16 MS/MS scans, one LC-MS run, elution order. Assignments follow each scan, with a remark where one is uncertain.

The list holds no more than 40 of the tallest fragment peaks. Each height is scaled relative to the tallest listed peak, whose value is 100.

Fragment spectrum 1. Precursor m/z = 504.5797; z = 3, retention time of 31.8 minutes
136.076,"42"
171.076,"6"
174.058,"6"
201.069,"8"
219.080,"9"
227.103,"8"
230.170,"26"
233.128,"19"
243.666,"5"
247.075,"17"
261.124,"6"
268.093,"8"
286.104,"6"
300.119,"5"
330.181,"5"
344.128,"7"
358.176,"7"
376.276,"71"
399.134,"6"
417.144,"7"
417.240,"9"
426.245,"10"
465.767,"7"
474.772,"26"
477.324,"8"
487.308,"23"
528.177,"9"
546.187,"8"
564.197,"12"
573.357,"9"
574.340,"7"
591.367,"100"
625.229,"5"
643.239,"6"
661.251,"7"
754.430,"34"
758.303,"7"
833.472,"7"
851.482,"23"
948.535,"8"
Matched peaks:
* 376.28 = y1 +K(tmt)
* 591.37 = y3 +SQ
* 754.43 = y4 +Y
* 851.48 = y5 +P
* 426.25 = y5^2
* 948.54 = y6 +P
* 474.77 = y6^2
* 247.08 = b2 +MD
* 564.20 = b5 +STE
* 661.25 = b6 +P
* 758.30 = b7 +P
* 487.31 = y2-17
* 573.36 = y3-18
* 574.34 = y3-17
* 833.47 = y5-18
* 417.24 = y5-18^2
* 465.77 = y6-18^2
* 417.14 = b4-18
* 546.19 = b5-18
* 643.24 = b6-18
* 219.08 = a2
* 227.10 = internal EP
* 233.13 = internal PY-28
* 261.12 = internal PY
* 358.18 = internal PPY
* 136.08 = imm(Y)
* 230.17 = cleaved tag
Leading candidate: MDSTEPPYSQK(tmt)
Certainty: confident, 99%

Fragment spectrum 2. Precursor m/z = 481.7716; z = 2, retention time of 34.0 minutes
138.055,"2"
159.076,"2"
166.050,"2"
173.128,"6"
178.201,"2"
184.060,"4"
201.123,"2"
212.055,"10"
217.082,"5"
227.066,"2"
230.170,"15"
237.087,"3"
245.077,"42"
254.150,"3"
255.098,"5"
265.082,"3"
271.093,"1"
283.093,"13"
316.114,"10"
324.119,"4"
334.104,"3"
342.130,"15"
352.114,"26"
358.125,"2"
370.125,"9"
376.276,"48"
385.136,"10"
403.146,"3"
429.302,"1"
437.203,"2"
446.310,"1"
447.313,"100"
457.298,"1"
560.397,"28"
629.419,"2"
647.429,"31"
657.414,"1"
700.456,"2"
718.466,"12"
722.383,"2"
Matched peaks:
* 376.28 = y1 +K(tmt)
* 447.31 = y2 +A
* 560.40 = y3 +L
* 647.43 = y4 +S
* 718.47 = y5 +A
* 245.08 = b2 +DE
* 316.11 = b3 +A
* 403.15 = b4 +S
* 429.30 = y2-18
* 629.42 = y4-18
* 700.46 = y5-18
* 227.07 = b2-18
* 385.14 = b4-18
* 217.08 = a2
* 159.08 = internal AS
* 173.13 = internal SL-28
* 201.12 = internal SL
* 230.17 = cleaved tag
Leading candidate: DEASLAK(tmt)
Certainty: confident, 99%

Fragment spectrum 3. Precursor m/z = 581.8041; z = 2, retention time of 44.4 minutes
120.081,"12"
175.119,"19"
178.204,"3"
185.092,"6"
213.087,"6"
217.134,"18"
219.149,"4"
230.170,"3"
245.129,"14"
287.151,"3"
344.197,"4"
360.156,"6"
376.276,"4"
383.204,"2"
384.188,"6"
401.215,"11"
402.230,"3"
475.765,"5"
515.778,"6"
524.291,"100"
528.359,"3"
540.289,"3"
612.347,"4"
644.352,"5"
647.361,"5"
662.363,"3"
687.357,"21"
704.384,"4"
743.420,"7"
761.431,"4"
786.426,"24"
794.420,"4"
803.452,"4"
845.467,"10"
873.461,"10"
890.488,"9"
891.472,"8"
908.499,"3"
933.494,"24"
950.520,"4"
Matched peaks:
* 175.12 = y1 +R
* 401.22 = y3 +PE
* 704.38 = y5 +FR
* 803.45 = y6 +V
* 402.23 = y6^2
* 950.52 = y7 +F
* 475.77 = y7^2
* 524.29 = y8^2 +P
* 213.09 = b2 +DP
* 360.16 = b3 +F
* 383.20 = y3-18
* 384.19 = y3-17
* 540.29 = y4-17
* 687.36 = y5-17
* 786.43 = y6-17
* 933.49 = y7-17
* 515.78 = y8-17^2
* 185.09 = a2
* 217.13 = internal PF-28
* 245.13 = internal PF
* 344.20 = internal PFV
* 120.08 = imm(F)
Leading candidate: DPFVFRPER
Certainty: confident, 99%

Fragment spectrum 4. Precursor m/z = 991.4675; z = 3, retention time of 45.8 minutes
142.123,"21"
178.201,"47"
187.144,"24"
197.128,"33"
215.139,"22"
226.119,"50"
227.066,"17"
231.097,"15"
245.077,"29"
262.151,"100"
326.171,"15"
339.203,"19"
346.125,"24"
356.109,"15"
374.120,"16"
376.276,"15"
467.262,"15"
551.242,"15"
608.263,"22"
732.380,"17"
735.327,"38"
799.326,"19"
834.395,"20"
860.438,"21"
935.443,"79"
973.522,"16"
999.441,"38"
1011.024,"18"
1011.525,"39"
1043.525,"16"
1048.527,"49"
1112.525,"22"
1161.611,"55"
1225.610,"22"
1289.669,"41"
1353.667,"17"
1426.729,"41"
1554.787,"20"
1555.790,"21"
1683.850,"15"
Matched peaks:
* 262.15 = y2 +SR
* 551.24 = y5 +SSD
* 799.33 = y7 +TM(ox)
* 999.44 = y9 +TV
* 1112.53 = y10 +I
* 1225.61 = y11 +L
* 1353.67 = y12 +Q
* 215.14 = b2 +LT
* 735.33 = y7-64
* 834.40 = y8-64
* 935.44 = y9-64
* 1048.53 = y10-64
* 1161.61 = y11-64
* 1289.67 = y12-64
* 1426.73 = y13-64
* 1554.79 = y14-64
* 197.13 = b2-18
* 326.17 = b3-18
* 187.14 = a2
* 339.20 = internal PQL
* 346.13 = internal TED
* 356.11 = internal EDE-18
* 374.12 = internal EDE
* 467.26 = internal PQLQ
* 732.38 = internal PQLQQH
* 1555.79 = y14-64 isotope
Leading candidate: LTEDEEGNPQLQQHQLITVTM(ox)SSDSR
Certainty: fairly confident, 90%

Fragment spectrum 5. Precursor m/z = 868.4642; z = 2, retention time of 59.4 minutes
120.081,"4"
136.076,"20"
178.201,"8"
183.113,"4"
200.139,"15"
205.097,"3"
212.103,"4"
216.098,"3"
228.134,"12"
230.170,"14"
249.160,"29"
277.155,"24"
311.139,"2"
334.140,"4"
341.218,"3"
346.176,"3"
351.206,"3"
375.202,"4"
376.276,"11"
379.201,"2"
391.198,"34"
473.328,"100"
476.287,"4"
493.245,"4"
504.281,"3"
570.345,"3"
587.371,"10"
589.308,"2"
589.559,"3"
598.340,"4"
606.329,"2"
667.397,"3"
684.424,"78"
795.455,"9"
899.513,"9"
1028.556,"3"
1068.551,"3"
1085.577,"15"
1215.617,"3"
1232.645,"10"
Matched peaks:
* 376.28 = y1 +K(tmt)
* 473.33 = y2 +P
* 587.37 = y3 +N
* 684.42 = y4 +P
* 899.51 = y6 +SQ
* 1028.56 = y7 +E
* 1085.58 = y8 +G
* 1232.65 = y9 +F
* 277.16 = b2 +YL
* 391.20 = b3 +N
* 504.28 = b4 +I
* 570.35 = y3-17
* 667.40 = y4-17
* 795.46 = y5-17
* 1068.55 = y8-17
* 1215.62 = y9-17
* 249.16 = a2
* 476.29 = a4
* 200.14 = internal LN-28
* 205.10 = internal FG
* 212.10 = internal PN
* 216.10 = internal SQ
* 228.13 = internal LN
* 334.14 = internal FGE
* 341.22 = internal LNI
* 375.20 = internal NIF
* 120.08 = imm(F)
* 136.08 = imm(Y)
* 230.17 = cleaved tag
Leading candidate: YLNIFGESQPNPK(tmt)
Certainty: confident, 99%

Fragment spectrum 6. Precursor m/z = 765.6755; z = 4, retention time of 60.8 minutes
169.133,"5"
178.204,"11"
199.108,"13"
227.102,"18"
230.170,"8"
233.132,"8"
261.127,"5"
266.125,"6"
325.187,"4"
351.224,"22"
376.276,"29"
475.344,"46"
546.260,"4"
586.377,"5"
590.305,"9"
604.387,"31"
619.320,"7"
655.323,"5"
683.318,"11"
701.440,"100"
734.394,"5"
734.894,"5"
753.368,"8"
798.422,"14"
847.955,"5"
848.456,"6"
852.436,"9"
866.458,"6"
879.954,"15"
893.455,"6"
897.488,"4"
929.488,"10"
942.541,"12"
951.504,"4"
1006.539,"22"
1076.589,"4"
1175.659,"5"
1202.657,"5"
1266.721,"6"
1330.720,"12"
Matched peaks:
* 376.28 = y1 +K(tmt)
* 475.34 = y2 +V
* 604.39 = y3 +E
* 701.44 = y4 +P
* 351.22 = y4^2
* 261.13 = b2 +M(ox)I
* 546.26 = b5 +GLD
* 683.32 = b6 +H
* 893.46 = b8 +PL
* 1006.54 = b9 +I
* 1202.66 = b11 +PV
* 1330.72 = b12 +Q
* 734.39 = b13^2 +H
* 798.42 = b14^2 +Q
* 879.95 = b15^2 +Y
* 929.49 = b16^2 +V
* 586.38 = y3-18
* 619.32 = b6-64
* 942.54 = b9-64
* 1266.72 = b12-64
* 233.13 = a2
* 655.32 = a6
* 199.11 = internal PE-28
* 227.10 = internal PE
* 266.13 = internal QH
* 325.19 = internal PVQ
* 590.31 = internal PVQHQ
* 753.37 = internal PVQHQY
* 230.17 = cleaved tag
* 734.89 = b13^2 isotope
Leading candidate: M(ox)IGLDHPLIPVQHQYVVTSTIPEVK(tmt)
Certainty: confident, 99%

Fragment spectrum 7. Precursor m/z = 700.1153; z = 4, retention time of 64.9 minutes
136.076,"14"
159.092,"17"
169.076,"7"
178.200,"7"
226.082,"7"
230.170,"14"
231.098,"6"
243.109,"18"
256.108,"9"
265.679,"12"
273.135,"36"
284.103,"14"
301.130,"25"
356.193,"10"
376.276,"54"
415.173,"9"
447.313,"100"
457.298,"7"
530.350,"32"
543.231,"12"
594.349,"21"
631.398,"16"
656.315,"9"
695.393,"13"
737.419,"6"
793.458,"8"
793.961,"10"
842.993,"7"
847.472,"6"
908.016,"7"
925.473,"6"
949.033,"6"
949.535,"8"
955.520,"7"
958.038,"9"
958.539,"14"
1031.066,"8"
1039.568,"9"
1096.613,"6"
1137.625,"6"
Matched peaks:
* 376.28 = y1 +K(tmt)
* 447.31 = y2 +A
* 594.35 = y3 +M(ox)
* 695.39 = y4 +T
* 301.13 = b2 +NW
* 415.17 = b3 +N
* 543.23 = b4 +Q
* 656.32 = b5 +L
* 530.35 = y3-64
* 631.40 = y4-64
* 847.47 = y6-64
* 284.10 = b2-17
* 273.14 = a2
* 231.10 = internal TE
* 243.11 = internal NQ
* 356.19 = internal NQL
* 136.08 = imm(Y)
* 159.09 = imm(W)
* 230.17 = cleaved tag
Leading candidate: NWNQLYTEVLGRPTTLSETM(ox)AK(tmt)
Certainty: fairly confident, 90%

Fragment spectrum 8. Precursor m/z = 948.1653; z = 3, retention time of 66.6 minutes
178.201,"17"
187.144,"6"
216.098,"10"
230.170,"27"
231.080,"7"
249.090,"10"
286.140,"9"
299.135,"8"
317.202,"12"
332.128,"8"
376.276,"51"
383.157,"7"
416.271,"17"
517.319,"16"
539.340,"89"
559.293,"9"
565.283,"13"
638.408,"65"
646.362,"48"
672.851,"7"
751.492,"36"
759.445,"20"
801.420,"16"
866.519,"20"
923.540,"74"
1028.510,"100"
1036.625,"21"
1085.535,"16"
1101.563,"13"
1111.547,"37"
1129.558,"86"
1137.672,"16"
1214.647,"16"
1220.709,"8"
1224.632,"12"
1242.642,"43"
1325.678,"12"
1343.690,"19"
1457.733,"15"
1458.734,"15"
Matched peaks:
* 376.28 = y1 +K(tmt)
* 539.34 = y2 +Y
* 638.41 = y3 +V
* 751.49 = y4 +I
* 866.52 = y5 +D
* 923.54 = y6 +G
* 1036.63 = y7 +L
* 1137.67 = y8 +T
* 317.20 = b1 +(tmt)-S
* 416.27 = b2 +V
* 517.32 = b3 +T
* 646.36 = b4 +E
* 759.45 = b5 +L
* 1028.51 = b8 +N(-nh3)GD
* 1129.56 = b9 +T
* 1242.64 = b10 +I
* 1343.69 = b11 +T
* 1457.73 = b12 +N
* 1220.71 = y9-64
* 1111.55 = b9-18
* 1224.63 = b10-18
* 1325.68 = b11-18
* 1101.56 = a9
* 1214.65 = a10
* 216.10 = internal TN
* 231.08 = internal TM(ox)-18
* 249.09 = internal TM(ox)
* 286.14 = internal LGD
* 383.16 = internal LN(-nh3)GD
* 230.17 = cleaved tag
* 1458.73 = b12 isotope
Leading candidate: (tmt)-SVTELN(-nh3)GDTITNTM(ox)TLGDIVYK(tmt)
Certainty: leaning, 70%

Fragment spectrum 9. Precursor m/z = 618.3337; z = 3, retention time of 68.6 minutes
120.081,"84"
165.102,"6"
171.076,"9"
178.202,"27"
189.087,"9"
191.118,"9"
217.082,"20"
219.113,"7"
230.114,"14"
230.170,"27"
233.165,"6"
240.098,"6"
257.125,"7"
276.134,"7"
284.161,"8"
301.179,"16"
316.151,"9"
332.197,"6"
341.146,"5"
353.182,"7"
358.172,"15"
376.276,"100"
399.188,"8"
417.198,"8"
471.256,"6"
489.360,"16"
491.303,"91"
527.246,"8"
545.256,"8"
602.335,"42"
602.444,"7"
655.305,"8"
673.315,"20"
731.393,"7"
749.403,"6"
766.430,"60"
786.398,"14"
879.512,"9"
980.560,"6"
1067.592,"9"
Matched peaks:
* 376.28 = y1 +K(tmt)
* 491.30 = y2 +D
* 766.43 = y4 +FQ
* 879.51 = y5 +L
* 980.56 = y6 +T
* 1067.59 = y7 +S
* 217.08 = b2 +TD
* 316.15 = b3 +V
* 417.20 = b4 +T
* 545.26 = b5 +Q
* 673.32 = b6 +Q
* 786.40 = b7 +L
* 602.34 = y3-17
* 301.18 = y3-18^2
* 749.40 = y4-17
* 399.19 = b4-18
* 527.25 = b5-18
* 655.31 = b6-18
* 189.09 = a2
* 230.11 = internal TQ
* 257.13 = internal QQ
* 276.13 = internal FQ
* 358.17 = internal TQQ
* 471.26 = internal TQQL
* 120.08 = imm(F)
* 230.17 = cleaved tag
Leading candidate: TDVTQQLSTLFQDK(tmt)
Certainty: confident, 99%

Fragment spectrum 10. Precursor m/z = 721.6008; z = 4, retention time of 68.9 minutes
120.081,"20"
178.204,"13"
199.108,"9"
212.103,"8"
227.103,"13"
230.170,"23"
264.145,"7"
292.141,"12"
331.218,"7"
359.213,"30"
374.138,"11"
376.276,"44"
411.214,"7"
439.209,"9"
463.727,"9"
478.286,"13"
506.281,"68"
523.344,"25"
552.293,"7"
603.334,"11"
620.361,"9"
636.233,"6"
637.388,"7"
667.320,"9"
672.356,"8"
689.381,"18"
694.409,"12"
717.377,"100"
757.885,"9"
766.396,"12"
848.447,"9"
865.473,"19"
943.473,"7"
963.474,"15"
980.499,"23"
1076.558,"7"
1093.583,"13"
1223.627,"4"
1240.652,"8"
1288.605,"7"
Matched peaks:
* 376.28 = y1 +K(tmt)
* 523.34 = y2 +F
* 637.39 = y3 +N
* 694.41 = y4 +G
* 865.47 = y6 +GN
* 980.50 = y7 +N(deam)
* 1093.58 = y8 +L
* 1240.65 = y9 +F
* 766.40 = y12^2 +PGH
* 359.21 = b1 +(tmt)-E
* 506.28 = b2 +F
* 603.33 = b3 +P
* 717.38 = b4 +N
* 943.47 = b6 +PE
* 620.36 = y3-17
* 848.45 = y6-17
* 963.47 = y7-17
* 1076.56 = y8-17
* 1223.63 = y9-17
* 757.89 = y12-17^2
* 1288.61 = b9-64
* 331.22 = a1
* 478.29 = a2
* 689.38 = a4
* 199.11 = internal PE-28
* 212.10 = internal PN
* 227.10 = internal PE
* 292.14 = internal PGH
* 374.14 = internal PEM(ox)
* 439.21 = internal PGHF
* 552.29 = internal PGHFL
* 636.23 = internal PEM(ox)FD
* 667.32 = internal PGHFLN(deam)
* 120.08 = imm(F)
* 230.17 = cleaved tag
Leading candidate: (tmt)-EFPNPEM(ox)FDPGHFLN(deam)GNGNFK(tmt)
Certainty: fairly confident, 90%
Also possible: (tmt)-EFPNPEM(ox)FDPGHFLNGN(deam)GNFK(tmt) (doubtful, 5%)
The peaks do not settle the modification site.

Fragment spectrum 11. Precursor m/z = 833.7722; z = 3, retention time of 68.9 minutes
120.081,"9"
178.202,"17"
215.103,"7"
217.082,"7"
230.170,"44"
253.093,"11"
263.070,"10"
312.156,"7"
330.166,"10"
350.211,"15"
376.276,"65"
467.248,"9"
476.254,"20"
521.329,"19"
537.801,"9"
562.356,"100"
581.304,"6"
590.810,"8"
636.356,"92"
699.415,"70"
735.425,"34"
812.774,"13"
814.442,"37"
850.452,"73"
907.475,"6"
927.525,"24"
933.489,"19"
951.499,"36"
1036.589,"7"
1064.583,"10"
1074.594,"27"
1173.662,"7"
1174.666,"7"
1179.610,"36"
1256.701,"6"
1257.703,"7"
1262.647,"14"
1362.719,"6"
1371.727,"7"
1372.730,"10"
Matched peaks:
* 376.28 = y1 +K(tmt)
* 562.36 = y2 +W
* 699.42 = y3 +H
* 350.21 = y3^2
* 814.44 = y4 +D
* 927.53 = y5 +L
* 1074.59 = y6 +F
* 537.80 = y6^2
* 1173.66 = y7 +V
* 521.33 = b2 +K(tmt)Y
* 636.36 = b3 +D
* 735.43 = b4 +V
* 850.45 = b5 +D
* 951.50 = b6 +T
* 476.25 = b6^2
* 1064.58 = b7 +L
* 1179.61 = b8 +D
* 1256.70 = y8-64
* 1371.73 = y9-64
* 933.49 = b6-18
* 467.25 = b6-18^2
* 581.30 = b8-18^2
* 1262.65 = b9-64
* 1036.59 = a7
* 215.10 = internal DV
* 217.08 = internal DT
* 253.09 = internal DH
* 263.07 = internal DM(ox)
* 312.16 = internal DTL-18
* 330.17 = internal DTL
* 120.08 = imm(F)
* 230.17 = cleaved tag
* 1174.67 = y7 isotope
* 1257.70 = y8-64 isotope
* 1372.73 = y9-64 isotope
Leading candidate: K(tmt)YDVDTLDM(ox)VFLDHWK(tmt)
Certainty: fairly confident, 95%
Also possible: (tmt)-KYDVDTLDM(ox)VFLDHWK(tmt) (doubtful, 5%)
The peaks do not settle the modification site.

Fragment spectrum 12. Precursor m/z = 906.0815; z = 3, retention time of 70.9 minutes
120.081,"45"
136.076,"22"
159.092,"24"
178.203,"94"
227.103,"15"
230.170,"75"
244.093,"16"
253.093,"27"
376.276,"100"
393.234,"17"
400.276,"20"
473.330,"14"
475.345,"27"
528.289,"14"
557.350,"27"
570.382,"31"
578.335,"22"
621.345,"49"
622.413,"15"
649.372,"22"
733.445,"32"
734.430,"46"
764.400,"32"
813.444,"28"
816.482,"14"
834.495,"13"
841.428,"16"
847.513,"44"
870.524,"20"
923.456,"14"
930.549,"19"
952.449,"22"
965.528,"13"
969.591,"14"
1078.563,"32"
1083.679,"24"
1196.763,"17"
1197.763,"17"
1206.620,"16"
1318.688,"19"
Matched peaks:
* 393.23 = b1 +(tmt)-Y
* 621.35 = b3 +VE
* 734.43 = b4 +L
* 847.51 = b5 +L
* 930.55 = b6-64
* 1318.69 = b9-64
* 120.08 = imm(F)
* 136.08 = imm(Y)
* 159.09 = imm(W)
* 230.17 = cleaved tag
Leading candidate: (tmt)-YVELLM(ox)WSDHPEYPFHDEY selected as M+1
Certainty: tentative, 40%

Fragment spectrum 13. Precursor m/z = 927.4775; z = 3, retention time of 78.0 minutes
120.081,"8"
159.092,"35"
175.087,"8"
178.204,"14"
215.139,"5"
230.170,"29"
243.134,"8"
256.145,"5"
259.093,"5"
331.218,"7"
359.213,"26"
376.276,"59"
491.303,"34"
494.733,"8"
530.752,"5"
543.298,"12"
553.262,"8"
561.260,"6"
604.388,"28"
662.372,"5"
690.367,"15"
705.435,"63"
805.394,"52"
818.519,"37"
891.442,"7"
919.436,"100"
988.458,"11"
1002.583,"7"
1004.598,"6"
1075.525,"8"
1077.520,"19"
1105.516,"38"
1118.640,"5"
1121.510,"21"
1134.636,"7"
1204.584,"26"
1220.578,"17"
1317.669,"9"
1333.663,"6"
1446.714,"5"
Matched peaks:
* 376.28 = y1 +K(tmt)
* 491.30 = y2 +D
* 604.39 = y3 +L
* 705.44 = y4 +T
* 818.52 = y5 +L
* 1004.60 = y6 +W
* 1118.64 = y7 +N
* 359.21 = b1 +(tmt)-E
* 543.30 = b3 +PS
* 690.37 = b4 +F
* 805.39 = b5 +D
* 919.44 = b6 +N
* 1121.51 = b7 +W(ox)
* 1220.58 = b8 +V
* 1333.66 = b9 +I
* 331.22 = a1
* 662.37 = a4
* 891.44 = a6
* 215.14 = internal LT
* 243.13 = internal IE
* 259.09 = internal EE
* 120.08 = imm(F)
* 159.09 = imm(W)
* 230.17 = cleaved tag
Leading candidate: (tmt)-EPSFDNW(ox)VIEEANWLTLDK(tmt)
Certainty: doubtful, 25%
Also possible: (tmt)-EPSFDNWVIEEANW(ox)LTLDK(tmt) (doubtful, 25%)
The peaks do not settle the modification site.

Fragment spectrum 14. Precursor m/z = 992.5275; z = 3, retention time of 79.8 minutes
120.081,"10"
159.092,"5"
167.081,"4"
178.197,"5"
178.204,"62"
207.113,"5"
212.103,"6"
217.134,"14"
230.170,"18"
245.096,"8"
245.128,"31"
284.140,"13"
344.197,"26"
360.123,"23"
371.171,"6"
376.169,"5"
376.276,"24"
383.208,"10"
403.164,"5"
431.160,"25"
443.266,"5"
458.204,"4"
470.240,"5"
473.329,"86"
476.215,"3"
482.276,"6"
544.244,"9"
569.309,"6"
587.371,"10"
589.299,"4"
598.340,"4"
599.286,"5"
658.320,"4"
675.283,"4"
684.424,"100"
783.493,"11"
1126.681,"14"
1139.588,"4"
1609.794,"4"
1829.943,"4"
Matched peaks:
* 376.28 = y1 +K(tmt)
* 473.33 = y2 +P
* 587.37 = y3 +N
* 684.42 = y4 +P
* 783.49 = y5 +V
* 1126.68 = y8 +PFV
* 476.22 = b5-18
* 589.30 = b6-18
* 207.11 = a2
* 212.10 = internal PN
* 217.13 = internal PF-28
* 245.10 = internal M(ox)P
* 245.13 = internal PF
* 284.14 = internal PW
* 344.20 = internal PFV
* 371.17 = internal SPW
* 383.21 = internal PWV
* 443.27 = internal PFVV
* 470.24 = internal SPWV
* 482.28 = internal PWVV
* 675.28 = internal PMDALM(ox)
* 120.08 = imm(F)
* 159.09 = imm(W)
* 230.17 = cleaved tag
Leading candidate: SFGTTISPWVVPMDALM(ox)PFVVPNPK(tmt)
Certainty: tentative, 60%
Also possible: SFGTTISPWVVPM(ox)DALMPFVVPNPK(tmt) (doubtful, 25%)
The peaks do not settle the modification site.

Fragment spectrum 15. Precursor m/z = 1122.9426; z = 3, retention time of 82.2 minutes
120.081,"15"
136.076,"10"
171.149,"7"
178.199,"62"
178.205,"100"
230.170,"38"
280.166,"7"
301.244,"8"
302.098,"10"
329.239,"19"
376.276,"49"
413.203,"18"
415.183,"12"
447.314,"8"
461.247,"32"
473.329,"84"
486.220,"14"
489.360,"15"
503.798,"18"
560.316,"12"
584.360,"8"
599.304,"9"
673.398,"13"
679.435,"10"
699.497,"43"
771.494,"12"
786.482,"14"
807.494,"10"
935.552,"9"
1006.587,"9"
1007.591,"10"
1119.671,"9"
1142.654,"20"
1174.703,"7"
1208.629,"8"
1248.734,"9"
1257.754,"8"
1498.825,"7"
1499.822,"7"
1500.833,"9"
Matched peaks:
* 461.25 = y5
* 560.32 = y6 +V
* 673.40 = y7 +L
* 786.48 = y8 +I
* 1142.65 = y11 +EQV
* 1498.83 = y14 +DQI
* 329.24 = b1 +(tmt)-V
* 679.44 = b5
* 807.49 = b6 +Q
* 935.55 = b7 +Q
* 1006.59 = b8 +A
* 1119.67 = b9 +L
* 301.24 = a1
* 486.22 = internal DQIE
* 230.17 = cleaved tag
* 1007.59 = b8 isotope
* 1499.82 = y14 isotope
* 1500.83 = y14 2nd isotope
Leading candidate: (tmt)-VPGPVQQALQ(deam)SAEMSLDQIEQVILVGGATR selected as M+2
Certainty: tentative, 55%
Also possible: (tmt)-VPGPVQQALQSAEMSLDQIEQVILVGGATR selected as M+3 (doubtful, 30%)
Either deamidation, or the instrument picked a heavier isotope.

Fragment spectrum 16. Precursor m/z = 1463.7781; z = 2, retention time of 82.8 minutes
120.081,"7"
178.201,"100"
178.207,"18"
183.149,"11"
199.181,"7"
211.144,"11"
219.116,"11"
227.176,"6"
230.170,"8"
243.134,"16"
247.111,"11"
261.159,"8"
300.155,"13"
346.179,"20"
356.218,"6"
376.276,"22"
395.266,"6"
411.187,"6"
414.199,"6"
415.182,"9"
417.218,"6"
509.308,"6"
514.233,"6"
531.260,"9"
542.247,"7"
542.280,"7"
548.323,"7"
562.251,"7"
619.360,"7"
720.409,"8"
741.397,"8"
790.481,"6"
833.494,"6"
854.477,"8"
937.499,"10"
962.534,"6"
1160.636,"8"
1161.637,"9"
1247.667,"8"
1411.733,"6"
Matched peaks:
* 247.11 = b2 +M(ox)V
* 346.18 = b3 +V
* 417.22 = b4 +A
* 531.26 = b5 +N
* 741.40 = b7 +PI
* 854.48 = b8 +L
* 414.20 = y4-18
* 415.18 = y4-17
* 514.23 = b5-17
* 790.48 = b8-64
* 219.12 = a2
* 300.16 = internal ADI
* 356.22 = internal LEL
* 395.27 = internal PILA
* 120.08 = imm(F)
Leading candidate: M(ox)VVANPILAQADIDFLLGELELLGQDL
Certainty: tentative, 60%

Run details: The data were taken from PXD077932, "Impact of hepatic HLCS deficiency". Sample from Mus musculus. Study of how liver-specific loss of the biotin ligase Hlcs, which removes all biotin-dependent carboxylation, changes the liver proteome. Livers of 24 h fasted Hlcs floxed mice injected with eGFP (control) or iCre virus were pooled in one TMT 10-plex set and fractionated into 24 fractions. Conditions of this sample: run type: fraction series; material: liver; genotype: Hlcs floxed; time: 24 h fasted; tmt mix: eGFP-injected control and iCre-injected Hlcs liver knockout; fraction: 4. Protein cleavage by trypsin. Fragment spectra were generated by HCD and measured on Orbitrap Fusion Lumos.